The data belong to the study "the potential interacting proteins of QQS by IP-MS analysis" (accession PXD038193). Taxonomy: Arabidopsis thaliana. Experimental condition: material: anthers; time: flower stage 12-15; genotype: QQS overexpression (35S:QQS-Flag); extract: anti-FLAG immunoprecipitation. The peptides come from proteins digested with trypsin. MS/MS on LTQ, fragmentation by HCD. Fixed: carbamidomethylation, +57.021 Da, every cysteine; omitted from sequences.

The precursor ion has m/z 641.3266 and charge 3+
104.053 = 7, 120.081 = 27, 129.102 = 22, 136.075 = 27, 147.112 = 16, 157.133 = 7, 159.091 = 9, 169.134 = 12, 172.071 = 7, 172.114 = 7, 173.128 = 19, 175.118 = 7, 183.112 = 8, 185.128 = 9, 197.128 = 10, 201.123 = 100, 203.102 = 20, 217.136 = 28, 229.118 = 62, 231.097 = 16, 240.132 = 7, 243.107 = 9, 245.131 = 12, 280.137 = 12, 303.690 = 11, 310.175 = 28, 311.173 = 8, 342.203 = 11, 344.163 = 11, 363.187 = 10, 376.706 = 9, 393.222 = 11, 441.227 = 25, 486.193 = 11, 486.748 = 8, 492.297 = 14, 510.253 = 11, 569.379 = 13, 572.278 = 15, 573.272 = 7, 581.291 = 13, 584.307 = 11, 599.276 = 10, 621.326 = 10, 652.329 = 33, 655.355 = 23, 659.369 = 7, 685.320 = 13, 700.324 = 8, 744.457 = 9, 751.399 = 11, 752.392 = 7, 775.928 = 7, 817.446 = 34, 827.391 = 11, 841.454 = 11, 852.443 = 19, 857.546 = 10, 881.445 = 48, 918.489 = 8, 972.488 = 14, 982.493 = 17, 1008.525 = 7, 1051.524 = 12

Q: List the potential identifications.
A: DLIGNAQDITPVM(+15.99)LDYK
Confidence: 0.99
Alternative assignments: none in contention

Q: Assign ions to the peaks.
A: imm. M = 104.053, y1-H2O = 129.102, imm. Y = 136.075, y1 = 147.112, a2 = 201.123, b2 = 229.118, int GNA = 243.107, y2 = 310.175, b3 = 342.203, int PVM(+15.99) = 344.163, y7++ = 441.227, int PVM(+15.99)LD = 572.278, b6 = 584.307, y5-CH4SO = 621.326, y5 = 685.320, y7-CH4SO = 817.446, b8 = 827.391, y7 = 881.445, y8-CH4SO = 918.489, y8 = 982.493